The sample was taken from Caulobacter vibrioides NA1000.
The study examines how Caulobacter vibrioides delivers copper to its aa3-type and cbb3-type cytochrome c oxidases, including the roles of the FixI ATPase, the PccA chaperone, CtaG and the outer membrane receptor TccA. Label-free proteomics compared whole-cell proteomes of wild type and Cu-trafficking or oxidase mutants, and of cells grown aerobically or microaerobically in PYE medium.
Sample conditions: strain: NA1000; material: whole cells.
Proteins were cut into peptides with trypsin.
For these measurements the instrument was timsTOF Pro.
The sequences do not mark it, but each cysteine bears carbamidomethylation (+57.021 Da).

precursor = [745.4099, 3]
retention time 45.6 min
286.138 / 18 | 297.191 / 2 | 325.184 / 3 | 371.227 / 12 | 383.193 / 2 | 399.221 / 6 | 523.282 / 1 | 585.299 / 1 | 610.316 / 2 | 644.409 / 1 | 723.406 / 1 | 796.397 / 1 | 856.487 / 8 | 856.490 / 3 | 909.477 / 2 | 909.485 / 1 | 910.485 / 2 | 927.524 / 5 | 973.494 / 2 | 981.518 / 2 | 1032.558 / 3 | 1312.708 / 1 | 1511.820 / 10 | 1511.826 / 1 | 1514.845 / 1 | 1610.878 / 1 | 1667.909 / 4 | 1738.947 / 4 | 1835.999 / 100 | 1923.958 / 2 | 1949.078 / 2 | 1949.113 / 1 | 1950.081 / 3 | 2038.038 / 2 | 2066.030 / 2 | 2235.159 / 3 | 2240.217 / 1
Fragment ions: 1836.00 y17; 286.14 b3; 371.23 a4; 1511.82 y13; 399.22 b4; 927.52 y8; 1667.91 y15; 1738.95 y16; 325.18 internal PAGV; 856.49 y7; 1950.08 y18 M+1; 1032.56 y19^2; 1949.08 y18; 644.41 y5; 1610.88 y14; 585.30 internal PTSWL; 723.41 b8
Ranked matches: {"GLDIPAGVPTSWLAPDLDKLR": 0.99}
Theoretical neutral mass: 2233.2107 Da | Bonds covered: 10 of 20 | Species: Caulobacter vibrioides